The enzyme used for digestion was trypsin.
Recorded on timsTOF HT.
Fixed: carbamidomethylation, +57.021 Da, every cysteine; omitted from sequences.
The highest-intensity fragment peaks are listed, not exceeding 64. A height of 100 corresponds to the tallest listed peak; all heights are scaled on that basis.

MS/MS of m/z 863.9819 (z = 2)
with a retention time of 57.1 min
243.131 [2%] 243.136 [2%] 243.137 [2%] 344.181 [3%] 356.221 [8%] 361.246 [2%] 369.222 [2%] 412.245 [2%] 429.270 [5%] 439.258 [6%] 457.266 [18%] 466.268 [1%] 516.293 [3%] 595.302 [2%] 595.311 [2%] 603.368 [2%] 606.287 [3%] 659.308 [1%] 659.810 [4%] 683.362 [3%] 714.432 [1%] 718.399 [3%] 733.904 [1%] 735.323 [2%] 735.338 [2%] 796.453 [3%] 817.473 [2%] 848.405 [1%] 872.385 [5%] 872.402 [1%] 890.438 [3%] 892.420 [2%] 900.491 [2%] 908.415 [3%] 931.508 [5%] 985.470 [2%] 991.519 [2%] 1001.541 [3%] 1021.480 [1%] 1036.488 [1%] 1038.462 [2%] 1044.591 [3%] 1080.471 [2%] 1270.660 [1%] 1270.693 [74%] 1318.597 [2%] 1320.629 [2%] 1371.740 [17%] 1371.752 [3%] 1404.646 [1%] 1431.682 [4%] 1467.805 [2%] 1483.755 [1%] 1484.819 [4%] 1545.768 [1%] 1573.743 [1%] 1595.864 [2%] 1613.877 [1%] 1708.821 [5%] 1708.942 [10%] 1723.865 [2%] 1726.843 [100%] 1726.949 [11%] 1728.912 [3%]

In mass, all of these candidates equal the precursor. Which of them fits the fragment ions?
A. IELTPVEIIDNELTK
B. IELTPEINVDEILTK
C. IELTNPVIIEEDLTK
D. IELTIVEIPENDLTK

Pick B, IELTPEINVDEILTK.

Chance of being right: 99%
Annotated peaks: b2 243.136 | internal-ELT 344.181 | b3 356.221 | y3 361.246 | a4 429.270 | b4-H2O 439.258 | b4 457.266 | y5 603.368 | b6 683.362 | y6 718.399 | y13-H2O++ 733.904 | b7 796.453 | y7 817.473 | y8 931.508 | y9 1044.591 | y11 1270.693 | y12 1371.740 | y13-NH3 1467.805 | y13 1484.819 | y14-H2O 1595.864 | y14 1613.877 | precursor 1726.949